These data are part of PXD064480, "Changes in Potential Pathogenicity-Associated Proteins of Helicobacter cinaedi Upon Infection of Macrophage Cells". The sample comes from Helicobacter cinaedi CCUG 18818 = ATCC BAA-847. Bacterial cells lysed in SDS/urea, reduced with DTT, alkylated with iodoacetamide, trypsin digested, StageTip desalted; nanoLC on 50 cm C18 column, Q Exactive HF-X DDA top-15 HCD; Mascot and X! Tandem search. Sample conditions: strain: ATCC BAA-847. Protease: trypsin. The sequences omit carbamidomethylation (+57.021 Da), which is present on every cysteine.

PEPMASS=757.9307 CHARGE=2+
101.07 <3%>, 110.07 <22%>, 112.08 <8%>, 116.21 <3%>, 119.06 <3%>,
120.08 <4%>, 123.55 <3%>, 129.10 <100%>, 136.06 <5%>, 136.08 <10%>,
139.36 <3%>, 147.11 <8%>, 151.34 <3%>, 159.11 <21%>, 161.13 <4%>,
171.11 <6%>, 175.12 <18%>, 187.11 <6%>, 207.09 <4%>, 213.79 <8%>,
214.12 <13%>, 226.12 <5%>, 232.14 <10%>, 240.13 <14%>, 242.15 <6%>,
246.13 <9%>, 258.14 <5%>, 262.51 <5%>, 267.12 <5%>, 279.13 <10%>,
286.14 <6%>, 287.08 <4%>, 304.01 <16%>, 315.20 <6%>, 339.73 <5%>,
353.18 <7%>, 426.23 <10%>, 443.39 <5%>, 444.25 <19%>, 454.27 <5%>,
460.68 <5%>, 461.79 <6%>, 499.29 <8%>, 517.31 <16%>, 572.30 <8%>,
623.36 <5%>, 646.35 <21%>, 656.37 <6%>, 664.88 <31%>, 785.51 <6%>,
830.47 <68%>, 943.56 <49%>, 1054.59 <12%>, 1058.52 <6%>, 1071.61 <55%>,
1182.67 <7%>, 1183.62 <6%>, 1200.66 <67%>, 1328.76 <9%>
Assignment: SVKEQLALEITQR (firm, 99%)
Mods: none | Molecular formula: C65H115N19O22 | Theoretical neutral mass: 1513.8464 Da | Precursor error: +0.3 ppm | Bonds covered: 8 of 12 | From protein: Tyrosine--tRNA ligase (tyrS, A0AAI8MLB8) | Protein positions: 291-303 | Observed mass: 1513.847 Da
Fragment assignments: 101.07 Q immonium | 159.11 a2 | 175.12 y1 | 187.11 b2 | 240.13 int KE-H2O | 242.15 int QL | 258.14 int KE | 315.20 b3 | 426.23 b4-H2O | 444.25 b4 | 499.29 int KEQL | 517.31 y4 | 572.30 b5 | 646.35 y5 | 656.37 y11-NH3²⁺ | 664.88 y11²⁺ | 830.47 y7 | 943.56 y8 | 1054.59 y9-NH3 | 1071.61 y9 | 1200.66 y10 | 1328.76 y11